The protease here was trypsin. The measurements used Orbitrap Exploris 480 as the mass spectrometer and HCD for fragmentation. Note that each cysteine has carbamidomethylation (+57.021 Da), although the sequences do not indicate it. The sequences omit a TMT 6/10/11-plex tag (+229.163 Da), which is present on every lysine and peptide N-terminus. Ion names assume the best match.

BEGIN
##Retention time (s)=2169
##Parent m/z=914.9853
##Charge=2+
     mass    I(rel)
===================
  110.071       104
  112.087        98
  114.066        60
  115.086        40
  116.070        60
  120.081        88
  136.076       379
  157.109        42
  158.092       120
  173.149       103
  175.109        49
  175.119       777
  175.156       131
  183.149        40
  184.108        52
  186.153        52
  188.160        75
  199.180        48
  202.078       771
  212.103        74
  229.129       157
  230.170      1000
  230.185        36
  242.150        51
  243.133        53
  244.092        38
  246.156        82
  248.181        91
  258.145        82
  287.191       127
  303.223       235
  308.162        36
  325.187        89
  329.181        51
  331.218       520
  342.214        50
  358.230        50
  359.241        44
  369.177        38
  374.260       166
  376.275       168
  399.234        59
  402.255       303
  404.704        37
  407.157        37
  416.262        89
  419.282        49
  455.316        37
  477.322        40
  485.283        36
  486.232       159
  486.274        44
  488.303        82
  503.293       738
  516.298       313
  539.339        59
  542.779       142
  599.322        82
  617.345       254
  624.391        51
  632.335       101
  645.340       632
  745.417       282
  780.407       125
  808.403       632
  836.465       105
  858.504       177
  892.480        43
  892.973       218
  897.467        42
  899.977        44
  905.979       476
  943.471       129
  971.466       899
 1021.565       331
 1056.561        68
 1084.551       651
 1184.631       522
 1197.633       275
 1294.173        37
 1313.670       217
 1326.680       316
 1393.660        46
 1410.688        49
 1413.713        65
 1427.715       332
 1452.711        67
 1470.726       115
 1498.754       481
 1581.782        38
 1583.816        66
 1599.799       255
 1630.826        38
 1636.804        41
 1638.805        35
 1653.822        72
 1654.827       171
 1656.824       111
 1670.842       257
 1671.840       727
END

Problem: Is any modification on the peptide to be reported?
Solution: Modifications to report: none.

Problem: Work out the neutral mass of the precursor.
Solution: Neutral mass = 2 × (m/z − 1.00728) = 1827.956 Da.

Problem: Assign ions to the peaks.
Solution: 112.087: immonium R-NH3; 136.076: immonium Y; 157.109: y1-H2O; 158.092: y1-NH3; 175.119: y1; 229.129: y2-NH3; 230.170: tag ion; 242.150: int(GLA); 243.133: int(LE); 244.092: int(NE); 246.156: y2; 258.145: int(SGL); 303.223: a1; 329.181: int(SGLA); 331.218: b1; 342.214: y3-NH3; 359.241: y3; 374.260: a2; 399.234: y4-NH3; 402.255: b2; 407.157: int(NEY); 416.262: y4; 485.283: y5-H2O; 488.303: a3; 503.293: y5; 516.298: b3; 617.345: a4; 632.335: y6; 645.340: b4; 745.417: y7; 780.407: a5; 808.403: b5; 858.504: y8; 905.979: prec-H2O^2; 943.471: a6; 971.466: b6; 1021.565: y9; 1056.561: a7; 1084.551: b7; 1184.631: y10; 1197.633: b8; 1313.670: y11; 1326.680: b9; 1410.688: y12-NH3; 1413.713: b10; 1427.715: y12; 1452.711: b11-H2O; 1470.726: b11; 1498.754: y13; 1583.816: b12

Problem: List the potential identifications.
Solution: TANEYYILESGLAR
Estimated confidence: 99%

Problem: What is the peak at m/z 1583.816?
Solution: Identity of m/z 1583.816: b12 - the first 12 residues (TANEYYILESGL), charge 1+.

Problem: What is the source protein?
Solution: Crp/Fnr family transcriptional regulator (EU348_09740, A0A411DM57, Chryseobacterium indologenes), residues 44 to 57.